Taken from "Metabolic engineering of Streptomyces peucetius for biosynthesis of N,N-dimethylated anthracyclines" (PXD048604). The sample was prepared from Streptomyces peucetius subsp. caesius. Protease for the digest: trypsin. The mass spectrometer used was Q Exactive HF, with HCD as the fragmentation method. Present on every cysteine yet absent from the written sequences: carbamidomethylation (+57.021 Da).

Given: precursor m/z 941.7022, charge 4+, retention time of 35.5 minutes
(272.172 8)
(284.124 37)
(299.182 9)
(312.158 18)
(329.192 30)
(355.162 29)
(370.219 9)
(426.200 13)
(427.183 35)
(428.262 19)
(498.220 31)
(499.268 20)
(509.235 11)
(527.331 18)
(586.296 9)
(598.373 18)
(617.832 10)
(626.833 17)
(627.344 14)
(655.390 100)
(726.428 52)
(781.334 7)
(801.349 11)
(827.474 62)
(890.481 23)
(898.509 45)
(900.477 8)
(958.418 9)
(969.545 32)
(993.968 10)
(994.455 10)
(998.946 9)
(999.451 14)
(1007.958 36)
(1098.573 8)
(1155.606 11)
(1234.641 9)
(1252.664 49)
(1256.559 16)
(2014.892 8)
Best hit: RAAAESKGESGQDQADEQGVPVDDAPGEAATAGAVVGPR 0.99
Modifications: none
Molecular formula: C153H247N49O62
Intensity explained: 89%
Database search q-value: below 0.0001
Measured neutral mass: 3762.780 Da
Order not fixed by the main ion series: R1-A3, K7-D16, E17-G19, P21-A25, P38-R39
Ion assignments: 272.172 y2, 284.124 internal DAP, 299.182 b3, 329.192 y3, 355.162 internal APGE, 370.219 b4, 426.200 internal PGEAA, 427.183 internal PVDD, 428.262 y4, 498.220 internal PVDDA, 499.268 b5, 527.331 y5, 586.296 b6, 598.373 y6, 617.832 y14-18^2, 626.833 y14^2, 655.390 y7, 726.428 y8, 801.349 b16^2, 827.474 y9, 898.509 y10, 958.418 b19^2, 969.545 y11, 998.946 b20-18^2, 999.451 b20-17^2, 1007.958 b20^2, 1098.573 y12, 1155.606 y13, 1234.641 y14-18, 1252.664 y14, 1256.559 b25^2, 2014.892 b20